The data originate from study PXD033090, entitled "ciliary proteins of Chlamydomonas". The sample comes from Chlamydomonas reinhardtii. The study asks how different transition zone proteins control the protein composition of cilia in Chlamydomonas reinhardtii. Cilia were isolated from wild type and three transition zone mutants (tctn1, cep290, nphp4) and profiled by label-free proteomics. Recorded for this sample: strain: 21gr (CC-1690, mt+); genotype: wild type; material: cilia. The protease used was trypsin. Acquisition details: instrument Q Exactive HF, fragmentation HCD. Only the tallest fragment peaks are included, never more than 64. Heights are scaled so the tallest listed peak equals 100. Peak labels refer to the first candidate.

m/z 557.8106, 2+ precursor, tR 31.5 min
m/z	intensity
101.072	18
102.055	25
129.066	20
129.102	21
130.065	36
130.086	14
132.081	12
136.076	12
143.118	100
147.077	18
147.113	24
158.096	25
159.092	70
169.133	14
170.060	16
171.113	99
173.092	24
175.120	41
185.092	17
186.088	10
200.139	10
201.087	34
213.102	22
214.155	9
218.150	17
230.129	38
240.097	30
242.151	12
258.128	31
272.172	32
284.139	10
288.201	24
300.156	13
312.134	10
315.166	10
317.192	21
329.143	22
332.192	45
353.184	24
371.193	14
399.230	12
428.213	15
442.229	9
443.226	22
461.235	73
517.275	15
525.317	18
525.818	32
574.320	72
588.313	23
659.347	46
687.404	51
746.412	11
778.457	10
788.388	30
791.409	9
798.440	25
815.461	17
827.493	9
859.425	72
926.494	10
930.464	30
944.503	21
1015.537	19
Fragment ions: 147.11 y1 +K, 218.15 y2 +A, 332.19 y3 +N, 461.24 y4 +E, 574.32 y5 +I, 687.40 y6 +L, 815.46 y7 +Q, 944.50 y8 +E, 1015.54 y9 +A, 171.11 b2 +VA, 300.16 b3 +E, 428.21 b4 +Q, 129.10 y1-H2O, 130.09 y1-NH3, 200.14 y2-H2O, 315.17 y3-NH3, 443.23 y4-H2O, 798.44 y7-NH3, 399.23 y7-H2O²⁺, 926.49 y8-H2O, 143.12 a2, 329.14 int. AEQ, 353.18 int. EQL-H2O, 371.19 int. EQL, 442.23 int. AEQL, 101.07 Imm-Q, 102.06 Imm-E
Interpretation: VAEQLIENAK
Reliability: confident, 99%
Other candidates: none close
Mods: none
Elemental formula: C48H83N13O17
Calculated monoisotopic mass: 1113.6030 Da
Precursor error: +3.3 ppm
Intensity explained: 47%
Cleavages seen: 9 of 9
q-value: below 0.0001
Neutral mass: 1113.607 Da
Looks chimeric with: WAAEAAAEAAR (2+, m/z 558.78): 175.12 y1, 317.19 y3, 517.28 y5, 588.31 y6, 659.35 y7, 788.39 y8, 859.43 y9, 930.46 y10